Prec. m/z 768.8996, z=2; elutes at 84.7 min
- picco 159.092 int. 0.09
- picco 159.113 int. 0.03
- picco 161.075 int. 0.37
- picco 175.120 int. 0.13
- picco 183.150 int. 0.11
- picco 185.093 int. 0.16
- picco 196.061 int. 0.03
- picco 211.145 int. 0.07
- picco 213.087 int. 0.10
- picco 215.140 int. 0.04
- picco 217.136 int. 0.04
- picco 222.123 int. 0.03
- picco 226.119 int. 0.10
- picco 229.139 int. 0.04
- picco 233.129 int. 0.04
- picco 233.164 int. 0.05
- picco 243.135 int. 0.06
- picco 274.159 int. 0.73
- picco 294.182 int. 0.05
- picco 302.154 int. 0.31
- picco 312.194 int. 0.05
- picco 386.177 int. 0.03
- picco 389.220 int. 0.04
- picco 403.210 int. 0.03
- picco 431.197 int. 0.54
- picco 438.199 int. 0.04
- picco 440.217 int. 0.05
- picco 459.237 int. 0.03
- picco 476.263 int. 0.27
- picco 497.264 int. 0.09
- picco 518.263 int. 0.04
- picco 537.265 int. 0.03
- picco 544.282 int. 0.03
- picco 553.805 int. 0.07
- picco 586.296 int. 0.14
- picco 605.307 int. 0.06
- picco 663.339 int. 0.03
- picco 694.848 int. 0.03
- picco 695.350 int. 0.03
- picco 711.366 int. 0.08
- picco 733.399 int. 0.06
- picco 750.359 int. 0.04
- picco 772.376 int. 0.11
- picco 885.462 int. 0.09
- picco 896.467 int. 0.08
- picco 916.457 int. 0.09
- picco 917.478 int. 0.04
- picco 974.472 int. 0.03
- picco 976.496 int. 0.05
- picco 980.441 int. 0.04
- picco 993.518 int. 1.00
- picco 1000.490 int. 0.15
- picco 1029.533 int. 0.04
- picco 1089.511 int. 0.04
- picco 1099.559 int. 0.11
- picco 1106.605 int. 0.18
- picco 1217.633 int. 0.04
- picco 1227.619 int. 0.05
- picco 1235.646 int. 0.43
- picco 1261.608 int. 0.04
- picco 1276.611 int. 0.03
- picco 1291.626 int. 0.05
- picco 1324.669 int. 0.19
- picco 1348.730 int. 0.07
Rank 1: M[Carbamidomethyl]IELPYKEPGFR
Conf.: 45%
Alternatives: [Carbamidomethyl]-MIELPYKEPGFR (prob. 45%)
The fragments leave the site open.
Observed mass: 1535.785 Da
Explained peaks under the best match: a1 161.075; y1 175.120; internal-LP-CO 183.150; internal-LP 211.145; internal-IE-CO 215.140; internal-IE 243.135; a2 274.159; b2 302.154; internal-PYK 389.220; b3 431.197; y4-NH3 459.237; y4 476.263; y8++ 497.264; internal-PYKE 518.263; b4 544.282; y9++ 553.805; y5 605.307; y6 733.399; y7 896.467; y8-NH3 976.496; y8 993.518; y9 1106.605; y10-H2O 1217.633; y10 1235.646; y11 1348.730

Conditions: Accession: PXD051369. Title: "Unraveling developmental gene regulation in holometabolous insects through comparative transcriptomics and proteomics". Material from Bombyx mori was analysed. Recorded for this sample: material: whole animal; time: pupa, day 3 post-pupation; stage: pupa. Proteins were subjected to digestion with trypsin. Mass spectrometer Orbitrap Exploris 480, fragmentation HCD.